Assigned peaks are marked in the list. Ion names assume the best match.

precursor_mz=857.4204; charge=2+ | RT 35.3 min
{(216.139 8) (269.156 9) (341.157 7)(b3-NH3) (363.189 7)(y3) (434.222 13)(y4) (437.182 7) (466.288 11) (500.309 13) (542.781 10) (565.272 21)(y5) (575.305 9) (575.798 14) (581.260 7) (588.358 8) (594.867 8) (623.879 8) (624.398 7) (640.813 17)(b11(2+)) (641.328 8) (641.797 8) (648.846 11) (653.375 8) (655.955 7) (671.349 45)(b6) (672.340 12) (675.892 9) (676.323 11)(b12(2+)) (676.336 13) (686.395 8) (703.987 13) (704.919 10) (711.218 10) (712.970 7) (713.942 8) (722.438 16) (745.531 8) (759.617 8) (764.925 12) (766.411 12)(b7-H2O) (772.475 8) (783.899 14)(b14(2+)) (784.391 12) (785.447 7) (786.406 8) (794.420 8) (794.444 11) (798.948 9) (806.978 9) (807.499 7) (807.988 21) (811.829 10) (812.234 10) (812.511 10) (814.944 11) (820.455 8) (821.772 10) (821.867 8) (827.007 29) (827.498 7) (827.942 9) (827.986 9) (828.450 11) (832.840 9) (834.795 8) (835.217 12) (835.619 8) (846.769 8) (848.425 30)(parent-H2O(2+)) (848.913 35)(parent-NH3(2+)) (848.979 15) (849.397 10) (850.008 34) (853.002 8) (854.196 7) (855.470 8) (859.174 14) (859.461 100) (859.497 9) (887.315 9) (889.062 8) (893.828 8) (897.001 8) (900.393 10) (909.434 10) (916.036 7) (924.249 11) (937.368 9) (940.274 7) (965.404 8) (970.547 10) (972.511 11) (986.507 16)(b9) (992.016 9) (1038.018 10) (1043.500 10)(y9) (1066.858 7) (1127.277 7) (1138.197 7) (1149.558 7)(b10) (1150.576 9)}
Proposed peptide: SNRVVDLMAYMASKE (confidence 90%)
Monoisotopic mass: 1712.8226 Da
Mass error: +2.1 ppm
Share of listed intensity explained: 21%
Bonds covered: 6 of 14
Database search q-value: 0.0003
Precursor neutral mass: 1712.826 Da

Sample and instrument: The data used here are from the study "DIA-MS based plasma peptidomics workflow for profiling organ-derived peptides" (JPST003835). The sample is from Mus musculus. Conditions of this sample: material: muscle; extract: endogenous peptide extract. There was no protease digestion in this experiment. The data come from timsTOF HT.